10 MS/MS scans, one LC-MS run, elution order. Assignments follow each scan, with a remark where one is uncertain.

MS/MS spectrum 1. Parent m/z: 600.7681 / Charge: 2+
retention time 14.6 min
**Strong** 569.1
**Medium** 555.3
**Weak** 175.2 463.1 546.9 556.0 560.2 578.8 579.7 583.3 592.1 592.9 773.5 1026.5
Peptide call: M[Oxidation]EEQTQQIR, carrying a sodium ion in place of a proton (+21.982 Da) at an undetermined site (0.40)
Annotated peaks: 175.2: y1 | 556.0: b4 | 592.1: precursor-H2O(2+) | 1026.5: b8

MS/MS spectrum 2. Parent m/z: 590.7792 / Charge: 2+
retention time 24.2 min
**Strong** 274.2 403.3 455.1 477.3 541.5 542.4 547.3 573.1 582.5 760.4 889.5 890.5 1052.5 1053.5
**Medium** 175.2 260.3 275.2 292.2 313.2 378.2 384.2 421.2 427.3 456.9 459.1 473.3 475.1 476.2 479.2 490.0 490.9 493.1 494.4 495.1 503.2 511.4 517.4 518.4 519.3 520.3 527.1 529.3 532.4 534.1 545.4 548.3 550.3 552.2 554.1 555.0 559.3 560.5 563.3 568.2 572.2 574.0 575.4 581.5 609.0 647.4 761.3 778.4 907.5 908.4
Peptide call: KM[Dioxidation]ELEDEVR (0.90)
PTMs: dioxidation on M2
Residues the ladder does not order: none
Annotated peaks: 175.2: y1 | 274.2: y2 | 292.2: b2 | 403.3: y3 | 421.2: b3 | 518.4: y4 | 647.4: y5 | 760.4: y6 | 778.4: b6 | 889.5: y7 | 890.5: y7 M+1 | 907.5: b7 | 908.4: b7 M+1 | 1052.5: y8 | 1053.5: y8 M+1

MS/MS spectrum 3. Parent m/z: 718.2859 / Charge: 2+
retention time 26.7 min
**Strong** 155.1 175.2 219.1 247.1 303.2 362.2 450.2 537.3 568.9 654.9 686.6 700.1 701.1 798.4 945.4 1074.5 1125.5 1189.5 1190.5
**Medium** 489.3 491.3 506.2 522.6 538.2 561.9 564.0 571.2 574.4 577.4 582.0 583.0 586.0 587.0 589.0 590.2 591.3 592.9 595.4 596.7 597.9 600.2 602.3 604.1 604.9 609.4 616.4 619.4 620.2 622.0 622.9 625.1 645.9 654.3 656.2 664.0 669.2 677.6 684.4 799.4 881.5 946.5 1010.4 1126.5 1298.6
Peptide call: M[Oxidation]VDEMNM[Dioxidation]SFQR (0.75); M[Oxidation]VDEM[Dioxidation]NMSFQR (0.15)
Localization is not certain.
Annotated peaks, assuming the first: 175.2: y1 | 219.1: a2 | 247.1: b2 | 303.2: y2 | 362.2: b3 | 450.2: y3 | 491.3: b4 | 537.3: y4 | 538.2: y4 M+1 | 595.4: y9(2+) | 945.4: y7 | 946.5: y7 M+1 | 1074.5: y8 | 1189.5: y9 | 1190.5: y9 M+1

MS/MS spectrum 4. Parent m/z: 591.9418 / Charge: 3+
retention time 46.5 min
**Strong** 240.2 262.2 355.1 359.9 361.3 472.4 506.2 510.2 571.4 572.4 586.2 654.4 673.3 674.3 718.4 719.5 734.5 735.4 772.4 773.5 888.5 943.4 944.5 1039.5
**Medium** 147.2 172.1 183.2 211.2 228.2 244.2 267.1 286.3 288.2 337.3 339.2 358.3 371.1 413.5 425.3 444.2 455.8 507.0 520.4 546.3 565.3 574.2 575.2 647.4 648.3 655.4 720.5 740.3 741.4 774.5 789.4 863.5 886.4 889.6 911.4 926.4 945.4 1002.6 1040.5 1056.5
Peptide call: HEQDM[Dioxidation]VNGIM[Oxidation]PIVDK (0.90)
PTMs: dioxidation on M5 and oxidation on M10
Residues the ladder does not order: H1-E2, Q3-D4, P11-I12
Annotated peaks: 147.2: y1 | 244.2: y2-H2O | 262.2: y2 | 267.1: b2 | 286.3: y5(2+) | 337.3: b5(2+) | 359.9: y6(2+) | 361.3: y3 | 472.4: b8(2+) | 510.2: b4 | 571.4: y5 | 572.4: y5 M+1 | 586.2: precursor-H2O(3+) | 673.3: b5 | 674.3: b5 M+1 | 718.4: y6 | 719.5: y6 M+1 | 772.4: b6 | 773.5: b6 M+1 | 886.4: b7 | 888.5: y8 | 889.6: y8 M+1 | 943.4: b8 | 944.5: b8 M+1 | 1002.6: y9 | 1056.5: b9

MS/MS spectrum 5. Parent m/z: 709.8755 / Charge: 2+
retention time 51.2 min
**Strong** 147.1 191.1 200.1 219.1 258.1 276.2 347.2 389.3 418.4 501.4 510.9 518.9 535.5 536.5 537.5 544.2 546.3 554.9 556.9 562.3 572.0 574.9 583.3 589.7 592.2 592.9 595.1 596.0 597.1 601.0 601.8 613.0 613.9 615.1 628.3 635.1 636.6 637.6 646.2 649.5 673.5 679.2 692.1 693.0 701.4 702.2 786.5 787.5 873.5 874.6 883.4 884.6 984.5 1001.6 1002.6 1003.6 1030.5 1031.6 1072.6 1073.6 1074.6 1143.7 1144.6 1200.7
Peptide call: FAQAQSHIFIEK (0.99)
PTMs: none
Residues the ladder does not order: none
Annotated peaks: 147.1: y1 | 191.1: a2 | 219.1: b2 | 276.2: y2 | 347.2: b3 | 389.3: y3 | 418.4: b4 | 501.4: y8(2+) | 536.5: y4 | 546.3: b5 | 601.0: y10(2+) | 636.6: y11(2+) | 649.5: y5 | 786.5: y6 | 787.5: y6 M+1 | 873.5: y7 | 874.6: y7 M+1 | 883.4: b8 | 884.6: b8 M+1 | 984.5: y8-NH3 | 1001.6: y8 | 1002.6: y8 M+1 | 1030.5: b9 | 1031.6: b9 M+1 | 1072.6: y9 | 1143.7: b10 | 1200.7: y10

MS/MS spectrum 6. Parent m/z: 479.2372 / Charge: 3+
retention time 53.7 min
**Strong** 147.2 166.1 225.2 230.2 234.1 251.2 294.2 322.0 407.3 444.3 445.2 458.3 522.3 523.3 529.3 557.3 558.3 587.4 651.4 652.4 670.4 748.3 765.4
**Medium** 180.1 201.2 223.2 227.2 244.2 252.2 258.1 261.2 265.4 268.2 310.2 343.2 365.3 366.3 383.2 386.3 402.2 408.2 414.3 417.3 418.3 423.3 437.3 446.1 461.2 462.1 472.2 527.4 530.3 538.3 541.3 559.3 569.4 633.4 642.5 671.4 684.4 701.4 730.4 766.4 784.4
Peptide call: YFVM[Oxidation]NLIEDFK picked at isotope +1 (0.90)
PTMs: oxidation on M4
Residues the ladder does not order: Y1-M4, N5-L6, E8-D9
Annotated peaks: 147.2: y1 | 294.2: y2 | 538.3: y4 | 557.3: b4 | 558.3: b4 M+1 | 651.4: y5 | 652.4: y5 M+1 | 784.4: b6

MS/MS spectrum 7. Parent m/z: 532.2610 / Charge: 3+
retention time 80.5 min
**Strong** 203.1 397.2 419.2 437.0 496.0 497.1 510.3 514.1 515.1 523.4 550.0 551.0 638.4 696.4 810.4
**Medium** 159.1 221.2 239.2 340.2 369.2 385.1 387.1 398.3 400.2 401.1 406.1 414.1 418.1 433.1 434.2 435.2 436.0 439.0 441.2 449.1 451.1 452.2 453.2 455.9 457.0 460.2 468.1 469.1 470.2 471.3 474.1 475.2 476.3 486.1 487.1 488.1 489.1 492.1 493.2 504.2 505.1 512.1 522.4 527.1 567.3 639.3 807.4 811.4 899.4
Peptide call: THITNAFNWLSM[Dioxidation]K (0.85)
PTMs: dioxidation on M12
Residues the ladder does not order: T1-H2, I3-T4, S11-K13
Annotated peaks: 159.1: imm(W) | 239.2: b2 | 397.2: y3 | 398.3: y3 M+1 | 453.2: b4 | 510.3: y4 | 567.3: b5 | 638.4: b6 | 639.3: b6 M+1 | 696.4: y5 | 810.4: y6 | 811.4: y6 M+1 | 899.4: b8

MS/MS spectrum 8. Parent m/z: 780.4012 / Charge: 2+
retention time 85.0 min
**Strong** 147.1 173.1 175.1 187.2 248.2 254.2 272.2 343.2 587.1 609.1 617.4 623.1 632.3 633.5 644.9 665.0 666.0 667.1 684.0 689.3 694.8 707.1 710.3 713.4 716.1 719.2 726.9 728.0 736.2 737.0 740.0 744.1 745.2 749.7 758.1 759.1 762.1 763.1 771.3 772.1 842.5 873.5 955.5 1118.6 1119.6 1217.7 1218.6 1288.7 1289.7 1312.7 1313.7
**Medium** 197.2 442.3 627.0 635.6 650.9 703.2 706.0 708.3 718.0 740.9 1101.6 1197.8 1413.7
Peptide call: ATVAVYLESLQDTK, carrying a sodium ion in place of a proton (+21.982 Da) at an undetermined site (0.90)
Annotated peaks: 147.1: y1 | 173.1: b2 | 248.2: y2 | 254.2: b3-H2O | 272.2: b3 | 343.2: b4 | 442.3: b5 | 644.9: y11(2+) | 745.2: y13(2+) | 771.3: precursor-H2O(2+) | 842.5: y7 | 955.5: y8 | 1101.6: y9-NH3 | 1118.6: y9 | 1119.6: y9 M+1 | 1197.8: b11 | 1217.7: y10 | 1218.6: y10 M+1 | 1288.7: y11 | 1289.7: y11 M+1 | 1312.7: b12 | 1313.7: b12 M+1 | 1413.7: b13

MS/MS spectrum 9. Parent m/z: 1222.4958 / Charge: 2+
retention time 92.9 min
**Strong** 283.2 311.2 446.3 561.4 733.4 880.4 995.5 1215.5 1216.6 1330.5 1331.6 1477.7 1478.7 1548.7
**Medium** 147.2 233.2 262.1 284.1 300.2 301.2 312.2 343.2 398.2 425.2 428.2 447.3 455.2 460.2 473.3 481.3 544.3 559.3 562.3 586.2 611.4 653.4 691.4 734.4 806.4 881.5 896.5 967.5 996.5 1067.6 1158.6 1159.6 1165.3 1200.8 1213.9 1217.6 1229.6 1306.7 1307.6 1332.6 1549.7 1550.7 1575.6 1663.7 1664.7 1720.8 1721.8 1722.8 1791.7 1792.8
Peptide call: YFIGGDAGDAFDGYDFGDDPSDK (0.99)
PTMs: none
Residues the ladder does not order: Y1-F2, I3-G4, G5-D6, G17-D18, P20-S21
Annotated peaks: 147.2: y1 | 262.1: y2 | 283.2: a2 | 311.2: b2 | 428.2: y4-H2O | 446.3: y4 | 447.3: y4 M+1 | 481.3: b4 | 544.3: y5-NH3 | 561.4: y5 | 562.3: y5 M+1 | 653.4: b6 | 733.4: y7 | 734.4: y7 M+1 | 880.4: y8 | 881.5: y8 M+1 | 896.5: b9 | 967.5: b10 | 995.5: y9 | 996.5: y9 M+1 | 1067.6: y21(2+) | 1158.6: y10 | 1159.6: y10 M+1 | 1213.9: precursor-H2O(2+) | 1215.5: y11 | 1216.6: y11 M+1 | 1229.6: b12 | 1330.5: y12 | 1331.6: y12 M+1 | 1477.7: y13 | 1478.7: y13 M+1 | 1548.7: y14 | 1549.7: y14 M+1 | 1663.7: y15 | 1720.8: y16 | 1721.8: y16 M+1 | 1791.7: y17 | 1792.8: y17 M+1

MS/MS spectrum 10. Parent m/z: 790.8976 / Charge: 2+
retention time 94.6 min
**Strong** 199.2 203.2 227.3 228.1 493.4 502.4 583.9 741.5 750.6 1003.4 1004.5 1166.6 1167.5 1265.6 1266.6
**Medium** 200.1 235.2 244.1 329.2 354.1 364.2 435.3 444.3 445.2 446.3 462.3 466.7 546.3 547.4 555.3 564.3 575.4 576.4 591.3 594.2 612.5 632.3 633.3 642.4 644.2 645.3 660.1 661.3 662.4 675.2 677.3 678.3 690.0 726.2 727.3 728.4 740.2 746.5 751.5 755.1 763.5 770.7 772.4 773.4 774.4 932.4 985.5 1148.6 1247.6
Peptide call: APSAEVEM[Oxidation]TAYVLLA (0.50); APSAEVEM[Oxidation]TAYVILA (0.50)
These differ only by I and L, which have the same mass.
Annotated peaks, assuming the first: 203.2: y2 | 555.3: b6 | 750.6: y7 | 751.5: y7 M+1 | 932.4: b9 | 985.5: b10-H2O | 1003.4: b10 | 1004.5: b10 M+1 | 1148.6: b11-H2O | 1166.6: b11 | 1167.5: b11 M+1 | 1247.6: b12-H2O | 1265.6: b12 | 1266.6: b12 M+1

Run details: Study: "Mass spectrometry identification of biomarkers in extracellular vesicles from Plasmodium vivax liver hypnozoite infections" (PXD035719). Plasma EVs isolated by size-exclusion chromatography, digested with PreOmics kit, analysed on EASY-nLC 1200 with Orbitrap Fusion Lumos, DDA, 90 min gradient. Sample details: material: plasma extracellular vesicles. Protein digestion was performed with trypsin. These are HCD spectra acquired on Orbitrap Fusion Lumos. The fragment scans are low resolution (about ±0.5 m/z).